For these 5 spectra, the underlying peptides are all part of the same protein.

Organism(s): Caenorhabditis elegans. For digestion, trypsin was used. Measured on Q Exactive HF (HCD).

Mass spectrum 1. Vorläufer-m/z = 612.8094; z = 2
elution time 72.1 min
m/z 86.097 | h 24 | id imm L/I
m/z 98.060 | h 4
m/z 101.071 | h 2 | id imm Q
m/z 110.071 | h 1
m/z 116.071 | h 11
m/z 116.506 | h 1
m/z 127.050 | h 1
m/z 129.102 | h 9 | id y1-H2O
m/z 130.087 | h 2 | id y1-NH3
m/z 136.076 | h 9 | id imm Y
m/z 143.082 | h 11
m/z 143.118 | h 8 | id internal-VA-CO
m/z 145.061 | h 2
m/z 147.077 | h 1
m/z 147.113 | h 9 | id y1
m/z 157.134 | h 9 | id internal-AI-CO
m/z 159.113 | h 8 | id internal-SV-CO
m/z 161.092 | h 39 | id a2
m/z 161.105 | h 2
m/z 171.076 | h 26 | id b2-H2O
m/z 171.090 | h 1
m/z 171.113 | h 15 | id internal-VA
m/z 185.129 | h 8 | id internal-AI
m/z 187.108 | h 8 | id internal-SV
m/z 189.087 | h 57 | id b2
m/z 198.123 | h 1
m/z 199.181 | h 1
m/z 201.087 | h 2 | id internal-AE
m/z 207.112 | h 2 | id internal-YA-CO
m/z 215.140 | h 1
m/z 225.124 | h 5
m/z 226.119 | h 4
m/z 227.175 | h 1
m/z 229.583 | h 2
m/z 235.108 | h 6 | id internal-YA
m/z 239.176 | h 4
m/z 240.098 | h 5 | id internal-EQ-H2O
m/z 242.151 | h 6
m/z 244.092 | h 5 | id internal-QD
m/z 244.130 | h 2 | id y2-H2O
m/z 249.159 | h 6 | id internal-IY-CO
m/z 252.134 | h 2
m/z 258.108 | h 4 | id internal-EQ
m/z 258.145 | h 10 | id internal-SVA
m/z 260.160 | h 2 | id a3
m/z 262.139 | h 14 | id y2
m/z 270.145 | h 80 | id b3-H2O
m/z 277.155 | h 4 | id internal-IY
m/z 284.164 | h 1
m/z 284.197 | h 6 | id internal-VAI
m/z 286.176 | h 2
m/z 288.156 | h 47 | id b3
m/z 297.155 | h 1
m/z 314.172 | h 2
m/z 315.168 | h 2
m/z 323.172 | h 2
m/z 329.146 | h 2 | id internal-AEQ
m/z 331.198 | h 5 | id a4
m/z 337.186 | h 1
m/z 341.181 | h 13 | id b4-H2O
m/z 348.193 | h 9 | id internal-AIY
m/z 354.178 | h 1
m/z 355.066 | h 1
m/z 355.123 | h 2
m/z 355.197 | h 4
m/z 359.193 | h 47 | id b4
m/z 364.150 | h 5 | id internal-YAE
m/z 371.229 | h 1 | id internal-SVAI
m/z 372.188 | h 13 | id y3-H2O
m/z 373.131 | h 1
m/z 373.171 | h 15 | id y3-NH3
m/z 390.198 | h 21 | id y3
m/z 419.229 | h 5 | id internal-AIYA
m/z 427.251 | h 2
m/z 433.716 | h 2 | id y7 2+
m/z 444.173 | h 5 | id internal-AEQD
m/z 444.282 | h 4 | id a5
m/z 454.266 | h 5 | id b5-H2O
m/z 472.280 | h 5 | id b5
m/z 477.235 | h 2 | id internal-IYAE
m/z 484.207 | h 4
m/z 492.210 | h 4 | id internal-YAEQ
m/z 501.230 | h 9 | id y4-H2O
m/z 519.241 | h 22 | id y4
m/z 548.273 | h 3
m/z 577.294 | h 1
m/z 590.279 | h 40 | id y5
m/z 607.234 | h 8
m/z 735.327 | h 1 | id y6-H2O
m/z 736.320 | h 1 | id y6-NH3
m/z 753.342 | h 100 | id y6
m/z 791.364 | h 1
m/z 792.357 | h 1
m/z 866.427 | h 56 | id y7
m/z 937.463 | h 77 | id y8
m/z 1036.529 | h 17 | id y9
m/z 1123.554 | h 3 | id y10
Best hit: TSVAIYAEQDK
Posterior probability: 0.99

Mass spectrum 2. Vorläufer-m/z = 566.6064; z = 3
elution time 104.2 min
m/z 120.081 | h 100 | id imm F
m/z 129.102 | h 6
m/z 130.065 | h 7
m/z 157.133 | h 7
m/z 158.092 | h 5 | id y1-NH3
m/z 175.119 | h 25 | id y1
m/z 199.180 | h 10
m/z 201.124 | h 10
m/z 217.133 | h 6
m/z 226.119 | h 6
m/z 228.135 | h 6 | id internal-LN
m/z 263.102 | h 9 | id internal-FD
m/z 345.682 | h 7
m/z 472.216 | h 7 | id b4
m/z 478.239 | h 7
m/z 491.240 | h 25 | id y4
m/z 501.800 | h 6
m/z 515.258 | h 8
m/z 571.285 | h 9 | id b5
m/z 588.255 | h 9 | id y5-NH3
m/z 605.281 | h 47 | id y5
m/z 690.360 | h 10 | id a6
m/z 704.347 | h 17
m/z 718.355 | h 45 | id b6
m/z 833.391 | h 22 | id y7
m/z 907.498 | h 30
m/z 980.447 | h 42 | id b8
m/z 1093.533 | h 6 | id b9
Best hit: GEREVFFDLNGQMR
Posterior probability: 0.99

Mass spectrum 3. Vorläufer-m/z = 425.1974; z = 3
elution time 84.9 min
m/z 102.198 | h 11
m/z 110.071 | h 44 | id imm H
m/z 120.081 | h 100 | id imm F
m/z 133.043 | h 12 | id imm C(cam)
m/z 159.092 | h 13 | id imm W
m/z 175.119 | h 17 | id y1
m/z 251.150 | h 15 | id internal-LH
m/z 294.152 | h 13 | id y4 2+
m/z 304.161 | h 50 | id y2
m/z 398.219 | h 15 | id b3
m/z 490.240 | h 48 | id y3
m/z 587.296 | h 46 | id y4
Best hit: FLHEC[Carbamidomethyl]PWER
Posterior probability: 0.99

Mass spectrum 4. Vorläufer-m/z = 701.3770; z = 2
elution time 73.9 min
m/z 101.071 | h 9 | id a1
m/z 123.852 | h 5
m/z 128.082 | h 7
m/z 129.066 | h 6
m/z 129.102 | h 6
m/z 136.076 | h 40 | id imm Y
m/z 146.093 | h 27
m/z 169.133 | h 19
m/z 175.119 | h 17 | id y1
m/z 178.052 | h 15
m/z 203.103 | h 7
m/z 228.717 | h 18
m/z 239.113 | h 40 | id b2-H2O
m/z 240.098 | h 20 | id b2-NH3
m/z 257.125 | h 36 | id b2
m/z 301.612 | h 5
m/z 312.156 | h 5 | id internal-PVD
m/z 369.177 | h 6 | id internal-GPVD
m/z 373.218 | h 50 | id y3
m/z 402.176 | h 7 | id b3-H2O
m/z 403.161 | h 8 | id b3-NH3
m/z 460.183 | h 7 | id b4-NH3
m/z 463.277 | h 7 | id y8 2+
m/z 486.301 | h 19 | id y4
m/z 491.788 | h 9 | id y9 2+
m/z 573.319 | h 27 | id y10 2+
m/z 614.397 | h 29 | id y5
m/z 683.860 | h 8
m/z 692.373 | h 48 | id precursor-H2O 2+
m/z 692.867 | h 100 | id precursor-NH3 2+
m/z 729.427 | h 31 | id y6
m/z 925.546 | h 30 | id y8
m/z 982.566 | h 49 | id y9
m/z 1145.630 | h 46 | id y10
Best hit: QQYGPVDKLPTR
Posterior probability: 0.99

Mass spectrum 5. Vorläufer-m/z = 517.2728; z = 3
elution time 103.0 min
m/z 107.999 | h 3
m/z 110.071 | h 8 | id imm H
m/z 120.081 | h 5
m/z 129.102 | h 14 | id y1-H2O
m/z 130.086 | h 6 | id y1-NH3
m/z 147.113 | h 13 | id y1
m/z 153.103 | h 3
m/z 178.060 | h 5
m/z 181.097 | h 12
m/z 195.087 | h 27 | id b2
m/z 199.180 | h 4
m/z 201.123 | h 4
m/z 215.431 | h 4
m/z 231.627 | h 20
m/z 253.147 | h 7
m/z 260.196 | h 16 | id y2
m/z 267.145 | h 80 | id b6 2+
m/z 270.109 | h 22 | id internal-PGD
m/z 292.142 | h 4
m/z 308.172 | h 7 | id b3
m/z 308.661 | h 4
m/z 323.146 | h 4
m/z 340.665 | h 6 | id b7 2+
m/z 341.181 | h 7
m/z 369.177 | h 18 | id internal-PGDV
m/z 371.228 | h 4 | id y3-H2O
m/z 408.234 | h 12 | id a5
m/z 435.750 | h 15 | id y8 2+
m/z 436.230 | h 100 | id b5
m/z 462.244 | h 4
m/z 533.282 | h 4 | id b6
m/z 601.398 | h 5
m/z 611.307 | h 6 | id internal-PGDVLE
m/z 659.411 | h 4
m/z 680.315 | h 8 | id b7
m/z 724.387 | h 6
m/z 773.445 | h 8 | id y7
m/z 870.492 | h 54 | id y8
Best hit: GHIGAPM[Oxidation]PGDVLELK
Posterior probability: 0.99

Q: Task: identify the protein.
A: Pyruvate carboxylase 1 (pyc-1, O17732).

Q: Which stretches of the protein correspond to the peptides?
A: TSVAIYAEQDK (57-67), FLHECPWER (614-622), QQYGPVDKLPTR (1021-1032), GEREVFFDLNGQMR (1068-1081), GHIGAPMPGDVLELK (1106-1120).

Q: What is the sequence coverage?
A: That is 61 of 1175 residues, so 5%.